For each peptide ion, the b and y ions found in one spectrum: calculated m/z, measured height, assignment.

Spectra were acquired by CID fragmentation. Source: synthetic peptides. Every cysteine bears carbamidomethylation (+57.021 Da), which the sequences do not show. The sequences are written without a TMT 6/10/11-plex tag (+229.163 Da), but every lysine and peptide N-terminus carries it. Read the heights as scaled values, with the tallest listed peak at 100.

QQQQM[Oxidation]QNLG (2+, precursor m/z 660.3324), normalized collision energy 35
431.22  14 (y4)
486.29  29 (b2)
578.26  29 (y5)
614.35  100 (b3)
706.32  14 (y6)
742.40  29 (b4)
889.44  43 (b5)
1017.50  43 (b6)

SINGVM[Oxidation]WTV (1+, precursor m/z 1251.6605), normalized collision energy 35
430.29  6 (b2)
544.33  37 (b3)
552.25  2 (y4)
601.35  27 (b4)
700.42  100 (b5)
822.38  6 (y7)
847.45  56 (b6)
935.47  4 (y8)
1033.53  90 (b7)
1134.58  94 (b8)

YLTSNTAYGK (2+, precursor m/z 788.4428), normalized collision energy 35
376.28  38 (y1)
393.23  82 (b1)
433.30  50 (y2)
506.32  54 (b2)
592.33  1 (y9^2)
596.36  60 (y3)
607.37  51 (b3)
667.40  46 (y4)
694.40  40 (b4)
768.45  29 (y5)
808.44  25 (b5)
882.49  35 (y6)
909.49  26 (b6)
969.52  66 (y7)
980.53  49 (b7)
1070.57  100 (y8)
1143.59  40 (b8)
1183.65  72 (y9)
1200.61  27 (b9)

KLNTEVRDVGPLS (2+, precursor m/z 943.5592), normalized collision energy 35
572.36  7 (b6^2)
587.30  24 (y6)
593.81  2 (y11^2)
650.41  14 (b7^2)
700.51  8 (b2)
707.92  95 (b8^2)
743.40  11 (y7)
757.46  22 (b9^2)
785.97  13 (b10^2)
814.56  13 (b3)
834.50  25 (b11^2)
842.47  55 (y8)
891.04  100 (b12^2)
915.60  28 (b4)
971.52  5 (y9)
1044.65  42 (b5)
1072.56  6 (y10)
1143.71  6 (b6)
1186.61  10 (y11)
1299.81  19 (b7)
1414.84  4 (b8)
1513.91  1 (b9)
1570.93  1 (b10)
1667.98  1 (b11)

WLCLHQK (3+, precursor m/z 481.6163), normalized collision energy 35
252.67  1 (y2^2)
321.20  35 (y3^2)
376.28  61 (y1)
377.74  15 (y4^2)
416.25  4 (b1)
457.76  8 (y5^2)
470.26  42 (b5^2)
504.33  100 (y2)
514.30  7 (y6^2)
529.33  14 (b2)
534.29  24 (b6^2)
641.39  25 (y3)
689.36  31 (b3)
754.48  3 (y4)
802.45  66 (b4)
939.51  4 (b5)

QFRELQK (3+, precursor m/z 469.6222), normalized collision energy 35
188.64  3 (y1^2)
252.67  3 (y2^2)
309.21  1 (y3^2)
331.20  20 (b3^2)
358.23  17 (b1)
373.73  9 (y4^2)
376.28  56 (y1)
395.72  19 (b4^2)
452.27  35 (b5^2)
504.33  44 (y2)
505.30  29 (b2)
516.30  24 (b6^2)
525.32  100 (y6^2)
617.42  49 (y3)
661.40  3 (b3)
746.46  12 (y4)
790.44  4 (b4)
1031.58  1 (b6)

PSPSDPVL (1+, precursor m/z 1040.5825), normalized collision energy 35
598.34  1 (b4)
713.37  100 (b5)
714.37  3 (y7)
909.49  9 (b7)

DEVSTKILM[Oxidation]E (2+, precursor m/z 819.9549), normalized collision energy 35
345.20  17 (b1)
474.24  17 (b2)
559.83  33 (b6^2)
616.37  83 (b7^2)
672.91  100 (b8^2)
746.43  50 (b9^2)
1066.60  17 (y7)

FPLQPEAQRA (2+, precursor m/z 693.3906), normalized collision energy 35
374.21  3 (y3)
377.24  37 (b1)
400.21  3 (y7^2)
445.25  17 (y4)
456.75  2 (y8^2)
474.29  2 (b2)
505.27  4 (y9^2)
574.29  3 (y5)
587.38  11 (b3)
648.87  31 (b9^2)
671.35  39 (y6)
715.43  34 (b4)
799.41  6 (y7)
812.49  1 (b5)
912.49  3 (y8)
941.53  16 (b6)
1009.54  100 (y9)
1012.57  4 (b7)
1140.63  3 (b8)

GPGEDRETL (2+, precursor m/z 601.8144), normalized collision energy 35
233.15  5 (y2)
259.65  5 (y4^2)
287.19  19 (b1)
381.69  5 (y6^2)
384.24  2 (b2)
421.22  35 (b6^2)
441.27  7 (b3)
458.72  5 (y8^2)
485.74  28 (b7^2)
518.29  93 (y4)
536.27  42 (b8^2)
570.31  98 (b4)
633.32  58 (y5)
685.34  100 (b5)
916.44  21 (y8)

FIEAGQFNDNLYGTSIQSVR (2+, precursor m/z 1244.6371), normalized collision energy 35
361.22  3 (y3)
377.24  25 (b1)
489.28  18 (y4)
490.32  41 (b2)
602.36  8 (y5)
619.37  100 (b3)
689.39  30 (y6)
690.40  57 (b4)
747.42  30 (b5)
790.44  12 (y7)
847.46  90 (y8)
871.43  1 (y15^2)
875.48  67 (b6)
935.46  1 (y17^2)
1010.53  54 (y9)
1022.55  33 (b7)
1056.52  1 (y19^2)
1123.61  21 (y10)
1136.59  32 (b8)
1237.65  37 (y11)
1251.62  54 (b9)
1352.68  28 (y12)
1365.66  25 (b10)
1466.72  41 (y13)
1478.75  45 (b11)
1613.79  60 (y14)
1641.81  48 (b12)
1698.83  12 (b13)
1741.85  11 (y15)
1798.87  66 (y16)
1799.88  56 (b14)
1869.91  70 (y17)
1886.91  6 (b15)
1998.95  35 (y18)
2000.00  23 (b16)